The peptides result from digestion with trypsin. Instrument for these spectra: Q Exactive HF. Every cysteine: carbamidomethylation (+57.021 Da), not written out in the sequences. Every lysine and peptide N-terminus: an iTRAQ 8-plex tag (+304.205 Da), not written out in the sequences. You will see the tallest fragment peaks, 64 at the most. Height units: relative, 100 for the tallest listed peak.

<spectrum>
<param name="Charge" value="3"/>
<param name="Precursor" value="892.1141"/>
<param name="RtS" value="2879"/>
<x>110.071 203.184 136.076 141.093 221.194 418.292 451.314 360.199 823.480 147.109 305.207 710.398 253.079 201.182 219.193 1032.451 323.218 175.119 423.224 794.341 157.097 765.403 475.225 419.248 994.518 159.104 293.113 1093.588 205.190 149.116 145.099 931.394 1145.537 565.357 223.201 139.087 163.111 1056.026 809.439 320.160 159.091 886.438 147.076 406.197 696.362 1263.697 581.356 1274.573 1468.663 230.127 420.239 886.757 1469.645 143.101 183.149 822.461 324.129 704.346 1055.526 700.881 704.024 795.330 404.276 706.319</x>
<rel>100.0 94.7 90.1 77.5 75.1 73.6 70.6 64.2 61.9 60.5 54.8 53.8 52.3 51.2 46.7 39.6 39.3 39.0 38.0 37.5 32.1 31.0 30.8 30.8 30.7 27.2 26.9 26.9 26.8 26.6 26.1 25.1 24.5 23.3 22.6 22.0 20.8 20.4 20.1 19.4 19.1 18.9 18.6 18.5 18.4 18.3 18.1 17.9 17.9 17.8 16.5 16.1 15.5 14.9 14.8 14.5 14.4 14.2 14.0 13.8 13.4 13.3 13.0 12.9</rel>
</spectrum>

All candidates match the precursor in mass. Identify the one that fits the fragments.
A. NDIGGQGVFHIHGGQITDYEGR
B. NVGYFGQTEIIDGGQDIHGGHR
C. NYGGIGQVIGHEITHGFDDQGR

C, sequence NYGGIGQVIGHEITHGFDDQGR. Compare the matched b and y ions: 2 for A, 2 for B and 18 for C.

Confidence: 99%
Peak identities: 110.071 (Imm-H), 136.076 (Imm-Y), 175.119 (y1), 324.129 (internal GHE), 360.199 (y3), 419.248 (b1), 475.225 (y4), 696.362 (b4), 700.881 (b11++), 706.319 (y12++), 765.403 (b12++), 794.341 (y7), 809.439 (b5), 886.438 (parent-NH3+++), 931.394 (y8), 994.518 (b7), 1032.451 (y9), 1093.588 (b8), 1145.537 (y10), 1263.697 (b10), 1274.573 (y11), 1468.663 (y13)